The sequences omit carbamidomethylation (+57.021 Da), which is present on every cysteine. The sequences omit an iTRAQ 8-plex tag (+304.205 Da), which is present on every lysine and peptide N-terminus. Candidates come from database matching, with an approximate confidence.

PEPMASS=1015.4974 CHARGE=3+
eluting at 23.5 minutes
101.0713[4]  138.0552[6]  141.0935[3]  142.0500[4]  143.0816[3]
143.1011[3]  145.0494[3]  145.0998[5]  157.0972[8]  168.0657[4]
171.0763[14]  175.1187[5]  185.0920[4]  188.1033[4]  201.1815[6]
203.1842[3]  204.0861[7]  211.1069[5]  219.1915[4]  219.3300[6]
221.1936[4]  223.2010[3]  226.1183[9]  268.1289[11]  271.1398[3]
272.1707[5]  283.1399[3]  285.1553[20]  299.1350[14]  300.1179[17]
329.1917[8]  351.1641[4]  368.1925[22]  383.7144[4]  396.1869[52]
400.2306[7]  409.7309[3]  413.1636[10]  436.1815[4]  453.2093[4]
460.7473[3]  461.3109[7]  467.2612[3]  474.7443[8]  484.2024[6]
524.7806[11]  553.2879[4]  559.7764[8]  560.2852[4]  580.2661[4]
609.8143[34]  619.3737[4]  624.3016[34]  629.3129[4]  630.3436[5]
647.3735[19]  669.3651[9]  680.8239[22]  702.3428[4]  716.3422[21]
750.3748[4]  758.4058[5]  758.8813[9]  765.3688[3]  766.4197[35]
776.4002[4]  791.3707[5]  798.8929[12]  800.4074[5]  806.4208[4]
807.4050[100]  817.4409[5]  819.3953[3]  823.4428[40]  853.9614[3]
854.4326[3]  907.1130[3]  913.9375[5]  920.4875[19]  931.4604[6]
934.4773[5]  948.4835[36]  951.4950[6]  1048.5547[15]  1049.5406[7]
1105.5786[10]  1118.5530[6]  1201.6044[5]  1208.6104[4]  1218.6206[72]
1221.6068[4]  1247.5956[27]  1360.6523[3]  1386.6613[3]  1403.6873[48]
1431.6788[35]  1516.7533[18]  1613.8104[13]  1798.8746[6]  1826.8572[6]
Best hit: RGEP[Oxidation]GMP[Oxidation]GEP[Oxidation]APP[Oxidation]GQP[Oxidation]GPQGPP[Oxidation]GVAGPR, probability 0.70; alternatively something unlisted, probability 0.30
Observed mass: 3043.470 Da
Peak identities: y17^2 = 807.4050 | y13 = 1218.6206 | PP[Oxidation]GQ internal = 396.1869 | y15 = 1403.6873 | y9 = 823.4428 | b6 = 948.4835 | y8 = 766.4197 | b11 = 1431.6788 | y13^2 = 609.8143 | b9^2 = 624.3016 | b9 = 1247.5956 | b10^2 = 680.8239 | b11^2 = 716.3422 | GVAG internal = 285.1553 | b3 = 647.3735 | a6 = 920.4875 | y16 = 1516.7533 | GEP[Oxidation] internal = 300.1179 | y11 = 1048.5547 | P[Oxidation]G internal = 171.0763 | P[Oxidation]GQ internal = 299.1350 | y17 = 1613.8104 | y17-17^2 = 798.8929 | y11^2 = 524.7806 | PP[Oxidation]G internal = 268.1289 | y12 = 1105.5786 | P[Oxidation]GEP[Oxidation] internal = 413.1636 | y7 = 669.3651 | y16^2 = 758.8813 | PQ internal = 226.1183 | b6^2 = 474.7443 | b8^2 = 559.7764 | y3 = 329.1917 | GV internal = 157.0972 | y4 = 400.2306 | b1 = 461.3109 | b8 = 1118.5530 | b15 = 1826.8572 | y10 = 951.4950 | P[Oxidation]GEP[Oxidation]A internal = 484.2024 | a15 = 1798.8746 | b6-17 = 931.4604 | b5-17 = 800.4074 | y1 = 175.1187 | b5 = 817.4409 | PP[Oxidation] internal = 211.1069 | y2 = 272.1707 | b3-17 = 630.3436 | y13-17 = 1201.6044 | y10-17 = 934.4773 | b15^2 = 913.9375 | y16-17^2 = 750.3748 | P[Oxidation]GPQG internal = 453.2093 | P[Oxidation]A internal = 185.0920 | y12^2 = 553.2879 | y15^2 = 702.3428 | y8^2 = 383.7144 | a3 = 619.3737 | Q immonium = 101.0713 | y9-17 = 806.4208 | P[Oxidation]G-28 internal = 143.0816 | GPQ internal = 283.1399 | b10 = 1360.6523 | y15-17 = 1386.6613

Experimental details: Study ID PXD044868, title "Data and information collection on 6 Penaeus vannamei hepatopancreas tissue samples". The sample derives from Penaeus vannamei. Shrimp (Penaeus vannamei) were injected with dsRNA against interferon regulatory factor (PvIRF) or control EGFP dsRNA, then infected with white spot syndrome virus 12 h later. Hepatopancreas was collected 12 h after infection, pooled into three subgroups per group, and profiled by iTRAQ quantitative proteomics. The sample: material: hepatopancreas; treatment: white spot syndrome virus infection; time: 12 h post infection. The proteins were cleaved with trypsin. MS instrument: Q Exactive HF.